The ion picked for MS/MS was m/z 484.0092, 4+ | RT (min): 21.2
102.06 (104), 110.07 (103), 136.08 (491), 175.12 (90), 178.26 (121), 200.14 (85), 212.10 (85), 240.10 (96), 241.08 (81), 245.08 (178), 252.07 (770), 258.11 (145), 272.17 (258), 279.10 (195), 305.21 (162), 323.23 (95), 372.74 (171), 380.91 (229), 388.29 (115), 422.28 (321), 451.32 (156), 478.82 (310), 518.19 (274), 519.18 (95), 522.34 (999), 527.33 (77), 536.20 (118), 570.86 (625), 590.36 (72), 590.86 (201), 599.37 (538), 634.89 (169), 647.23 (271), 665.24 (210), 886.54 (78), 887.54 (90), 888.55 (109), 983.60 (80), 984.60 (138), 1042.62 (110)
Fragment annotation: 451.32 is y1+ +K[+304.2071]; 372.74 is y3++ +HR; 422.28 is y4++ +V; 478.82 is y5++ +I; 522.34 is y6++ +S; 570.86 is y7++ +P; 380.91 is y7+++; 599.37 is y8++ +G; 634.89 is y9++ +A; 258.11 is b2+ +QE; 536.20 is b4+ +YD; 665.24 is b5+ +E; 590.86 is y8-NH3++; 240.10 is b2-H2O+; 241.08 is b2-NH3+; 518.19 is b4-H2O+; 519.18 is b4-NH3+; 647.23 is b5-H2O+; 245.08 is DE internal; 279.10 is YD internal; 102.06 is imm. E; 110.07 is imm. H; 136.08 is imm. Y; 305.21 is whole tag
Best match: QEYDEAGPSIVHRK[+304.2071] 0.99
Modifications: a TMTpro tag on K14 | Elemental formula: C78[13C]7H134N22[15N]2O27 | Precursor mass error: +2.6 ppm | Backbone bonds with an ion: 10 of 13 | Residues the ladder does not order: Q1-E2, Y3-D4, H12-R13

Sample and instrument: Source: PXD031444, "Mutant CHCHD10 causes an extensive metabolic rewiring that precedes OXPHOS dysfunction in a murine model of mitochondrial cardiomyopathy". organism=Mus musculus. Sample details: material: heart. Peptides were produced with trypsin as the protease. The spectra come from Orbitrap Fusion Lumos, and fragmentation was by HCD.